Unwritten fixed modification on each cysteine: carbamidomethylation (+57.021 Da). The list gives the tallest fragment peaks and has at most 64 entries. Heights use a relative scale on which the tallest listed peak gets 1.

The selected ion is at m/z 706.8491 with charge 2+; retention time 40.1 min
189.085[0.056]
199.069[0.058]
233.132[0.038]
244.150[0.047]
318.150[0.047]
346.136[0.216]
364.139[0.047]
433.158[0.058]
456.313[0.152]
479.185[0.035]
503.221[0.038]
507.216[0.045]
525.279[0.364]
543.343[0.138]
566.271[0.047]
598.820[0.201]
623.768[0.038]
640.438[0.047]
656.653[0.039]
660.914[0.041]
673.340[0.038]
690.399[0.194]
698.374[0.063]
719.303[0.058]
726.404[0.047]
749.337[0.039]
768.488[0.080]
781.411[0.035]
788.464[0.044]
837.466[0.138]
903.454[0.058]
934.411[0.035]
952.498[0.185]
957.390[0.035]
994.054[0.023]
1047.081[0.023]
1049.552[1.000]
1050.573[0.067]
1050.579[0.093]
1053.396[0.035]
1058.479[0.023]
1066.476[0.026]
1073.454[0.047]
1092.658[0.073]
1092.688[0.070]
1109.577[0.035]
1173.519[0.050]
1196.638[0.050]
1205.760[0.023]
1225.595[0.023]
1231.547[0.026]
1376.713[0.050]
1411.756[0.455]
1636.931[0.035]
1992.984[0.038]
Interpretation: DTFPDFFSPVLK
Confidence in the match: confident
Mods: none | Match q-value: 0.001 | Organism: Camelus dromedarius | Order taken from the database: D1-T2, P9-K12
Assigned peaks: 1049.552: y_9; 525.279: y_9^2+; 346.136: b_3-H2O; 598.820: y_10^2+; 690.399: y_6; 952.498: y_8; 456.313: y_4; 543.343: y_5; 837.466: y_7; 1050.573: y_9 M+1; 199.069: b_2-H2O; 189.085: a_2; 1196.638: y_10; 364.139: b_3; 507.216: int FPDF; 957.390: b_8

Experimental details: organism=Camelus dromedarius. Experimental condition: material: cells. Proteins were cut into peptides with trypsin. The peptides were measured on TripleTOF 5600.